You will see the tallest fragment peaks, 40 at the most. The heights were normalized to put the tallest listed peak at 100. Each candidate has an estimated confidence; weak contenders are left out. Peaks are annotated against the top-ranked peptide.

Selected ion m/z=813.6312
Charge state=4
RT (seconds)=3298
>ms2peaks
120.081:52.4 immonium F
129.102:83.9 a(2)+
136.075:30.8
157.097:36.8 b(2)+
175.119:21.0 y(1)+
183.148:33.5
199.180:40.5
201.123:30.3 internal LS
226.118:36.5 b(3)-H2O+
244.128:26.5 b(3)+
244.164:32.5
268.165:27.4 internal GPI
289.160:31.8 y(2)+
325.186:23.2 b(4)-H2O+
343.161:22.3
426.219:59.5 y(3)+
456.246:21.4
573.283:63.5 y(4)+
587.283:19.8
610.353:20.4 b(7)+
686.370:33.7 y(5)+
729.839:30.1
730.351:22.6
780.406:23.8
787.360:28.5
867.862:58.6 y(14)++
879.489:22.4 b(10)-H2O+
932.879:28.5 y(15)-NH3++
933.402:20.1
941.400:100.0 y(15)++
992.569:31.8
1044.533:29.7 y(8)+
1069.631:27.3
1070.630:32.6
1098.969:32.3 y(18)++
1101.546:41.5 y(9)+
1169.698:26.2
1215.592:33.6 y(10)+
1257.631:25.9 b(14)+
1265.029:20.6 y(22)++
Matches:
  GVSVGPILSSSASDIFC[Carbamidomethyl]DN[Deamidated]ENGPNFLFHNR, 65%
  GVSVGPILSSSASDIFC[Carbamidomethyl]DNEN[Deamidated]GPNFLFHNR, 35%
Same sequence; the site is what is uncertain.
Taxon: Homo sapiens

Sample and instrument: Organism of origin: Homo sapiens. Cleaved with trypsin. Fragmentation: HCD.